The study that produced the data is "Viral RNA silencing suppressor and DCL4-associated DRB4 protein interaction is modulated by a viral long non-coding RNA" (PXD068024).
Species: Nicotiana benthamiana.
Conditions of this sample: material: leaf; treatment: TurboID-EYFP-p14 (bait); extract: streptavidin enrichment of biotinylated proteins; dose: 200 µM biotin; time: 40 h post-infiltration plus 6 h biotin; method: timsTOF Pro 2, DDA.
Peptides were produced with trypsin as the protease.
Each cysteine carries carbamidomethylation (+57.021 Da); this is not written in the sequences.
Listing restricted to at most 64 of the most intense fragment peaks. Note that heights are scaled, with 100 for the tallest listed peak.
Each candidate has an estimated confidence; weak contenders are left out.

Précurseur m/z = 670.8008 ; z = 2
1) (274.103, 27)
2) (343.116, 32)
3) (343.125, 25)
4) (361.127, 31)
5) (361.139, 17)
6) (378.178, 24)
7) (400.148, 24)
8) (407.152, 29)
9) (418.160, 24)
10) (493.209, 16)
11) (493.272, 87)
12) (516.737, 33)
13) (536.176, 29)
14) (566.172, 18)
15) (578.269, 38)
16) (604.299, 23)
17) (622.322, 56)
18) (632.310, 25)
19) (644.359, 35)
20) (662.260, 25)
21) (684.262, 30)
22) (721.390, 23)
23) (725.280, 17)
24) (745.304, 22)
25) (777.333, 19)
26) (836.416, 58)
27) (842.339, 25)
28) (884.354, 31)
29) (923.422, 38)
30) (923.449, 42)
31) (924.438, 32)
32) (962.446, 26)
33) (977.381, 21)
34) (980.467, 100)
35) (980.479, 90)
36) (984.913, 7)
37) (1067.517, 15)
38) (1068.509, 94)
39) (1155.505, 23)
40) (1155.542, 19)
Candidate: (ac)-GSSSGSDVEAGFAK
Match confidence: 99%
Other possibilities: none found
Molecular formula: C55H85N15O24
Explained intensity: 40%
Precursor neutral mass: 1339.587 Da
Residues whose order the peaks leave open: G1-S3, A10-K14
Ion assignments:
m/z 274.103: b3
m/z 343.125: b4-H2O
m/z 361.139: b4
m/z 400.148: b5-H2O
m/z 418.160: b5
m/z 493.272: y5
m/z 604.299: y6-H2O
m/z 622.322: y6
m/z 721.390: y7
m/z 836.416: y8
m/z 923.449: y9
m/z 962.446: y10-H2O
m/z 980.467: y10
m/z 1067.517: y11